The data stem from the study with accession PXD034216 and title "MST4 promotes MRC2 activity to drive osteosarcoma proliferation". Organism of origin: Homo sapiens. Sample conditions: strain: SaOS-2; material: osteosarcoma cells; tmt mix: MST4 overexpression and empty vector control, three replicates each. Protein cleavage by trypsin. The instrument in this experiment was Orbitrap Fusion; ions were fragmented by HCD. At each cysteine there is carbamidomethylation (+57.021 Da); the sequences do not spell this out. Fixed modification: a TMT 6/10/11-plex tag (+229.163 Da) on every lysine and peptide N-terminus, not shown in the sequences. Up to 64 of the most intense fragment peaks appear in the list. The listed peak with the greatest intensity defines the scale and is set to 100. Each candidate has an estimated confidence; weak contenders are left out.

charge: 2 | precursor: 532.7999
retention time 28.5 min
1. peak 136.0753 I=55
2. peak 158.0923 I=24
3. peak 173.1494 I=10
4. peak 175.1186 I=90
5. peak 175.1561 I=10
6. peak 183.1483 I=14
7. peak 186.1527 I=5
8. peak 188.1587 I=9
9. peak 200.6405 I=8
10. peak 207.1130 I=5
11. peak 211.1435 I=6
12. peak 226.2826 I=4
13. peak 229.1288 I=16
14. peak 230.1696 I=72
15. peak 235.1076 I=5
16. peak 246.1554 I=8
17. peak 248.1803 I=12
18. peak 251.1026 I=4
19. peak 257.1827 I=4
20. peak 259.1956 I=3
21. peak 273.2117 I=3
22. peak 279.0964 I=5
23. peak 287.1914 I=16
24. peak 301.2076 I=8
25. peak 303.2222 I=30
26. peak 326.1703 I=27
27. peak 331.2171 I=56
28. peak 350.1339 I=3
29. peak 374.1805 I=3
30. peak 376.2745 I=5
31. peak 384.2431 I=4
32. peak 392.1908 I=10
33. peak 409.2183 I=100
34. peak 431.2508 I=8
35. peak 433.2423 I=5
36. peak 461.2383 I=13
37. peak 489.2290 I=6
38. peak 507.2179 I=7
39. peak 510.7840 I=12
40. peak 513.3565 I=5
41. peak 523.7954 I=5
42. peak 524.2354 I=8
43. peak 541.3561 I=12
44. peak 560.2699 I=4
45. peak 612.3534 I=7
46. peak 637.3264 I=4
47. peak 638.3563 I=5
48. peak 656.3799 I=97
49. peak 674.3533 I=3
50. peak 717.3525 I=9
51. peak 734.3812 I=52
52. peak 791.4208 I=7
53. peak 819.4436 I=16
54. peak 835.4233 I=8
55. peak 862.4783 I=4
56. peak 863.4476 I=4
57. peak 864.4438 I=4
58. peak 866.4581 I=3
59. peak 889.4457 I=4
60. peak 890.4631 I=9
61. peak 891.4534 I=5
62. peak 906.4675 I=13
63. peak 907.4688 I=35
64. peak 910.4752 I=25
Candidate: TPIDYAR
Estimated probability: 50%
Could also be: TPLDYAR [50%]
Neutral mass: 1063.585 Da
Labelled peaks for the leading candidate:
175.1186 → y1 +R
246.1554 → y2 +A
409.2183 → y3 +Y
637.3264 → y5 +ID
734.3812 → y6 +P
331.2171 → b1 +T
541.3561 → b3 +PI
656.3799 → b4 +D
819.4436 → b5 +Y
158.0923 → y1-17
229.1288 → y2-17
392.1908 → y3-17
507.2179 → y4-17
717.3525 → y6-17
303.2222 → a1
513.3565 → a3
523.7954 → prec-18(2+)
183.1483 → internal PI-28
207.1130 → internal YA-28
211.1435 → internal PI
235.1076 → internal YA
251.1026 → internal DY-28
279.0964 → internal DY
326.1703 → internal PID
350.1339 → internal DYA
560.2699 → internal PIDYA
136.0753 → Y immonium
230.1696 → cleaved tag